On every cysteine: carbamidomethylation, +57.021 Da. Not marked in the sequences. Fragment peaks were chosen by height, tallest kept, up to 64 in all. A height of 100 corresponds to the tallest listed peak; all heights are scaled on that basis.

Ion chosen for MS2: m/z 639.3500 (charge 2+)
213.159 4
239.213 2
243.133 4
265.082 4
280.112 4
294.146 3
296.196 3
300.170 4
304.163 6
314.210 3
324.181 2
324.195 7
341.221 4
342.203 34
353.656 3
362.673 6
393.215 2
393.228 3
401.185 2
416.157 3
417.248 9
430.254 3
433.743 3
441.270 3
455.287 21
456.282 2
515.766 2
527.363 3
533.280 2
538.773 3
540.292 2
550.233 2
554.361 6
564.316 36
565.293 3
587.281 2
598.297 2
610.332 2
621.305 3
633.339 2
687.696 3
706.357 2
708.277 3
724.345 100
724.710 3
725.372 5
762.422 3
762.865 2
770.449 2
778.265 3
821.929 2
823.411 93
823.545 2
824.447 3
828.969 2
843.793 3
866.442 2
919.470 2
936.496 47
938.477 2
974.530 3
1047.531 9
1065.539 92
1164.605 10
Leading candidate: LVELVCFLER - firm, 99%
Theoretical neutral mass: 1276.6849 Da | Intensity explained: 81% | Observed mass: 1276.685 Da | Order not shown by the fragments: E9-R10
Marked peaks: {"y2": 304.16, "y3": 417.25, "y4": 564.32, "y5": 724.35, "y5²⁺": 362.67, "y6": 823.41, "y7": 936.50, "y8": 1065.54, "y8²⁺": 533.28, "y9": 1164.61, "b2": 213.16, "b3": 342.20, "b4": 455.29, "b5": 554.36, "b8": 974.53, "y7-NH3": 919.47, "y8-H2O": 1047.53, "b3-H2O": 324.20, "a3": 314.21, "int. EL": 243.13, "int. VELV": 441.27, "int. CFLE": 550.23}

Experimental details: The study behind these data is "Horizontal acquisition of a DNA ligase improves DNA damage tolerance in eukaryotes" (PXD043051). Material from Adineta vaga was analysed. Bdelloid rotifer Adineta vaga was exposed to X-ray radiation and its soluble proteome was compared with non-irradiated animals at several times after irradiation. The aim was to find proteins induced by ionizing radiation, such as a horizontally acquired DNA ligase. Experimental condition: material: whole animal soluble protein extract. Proteins were cut into peptides with trypsin. MS/MS acquired on timsTOF Pro.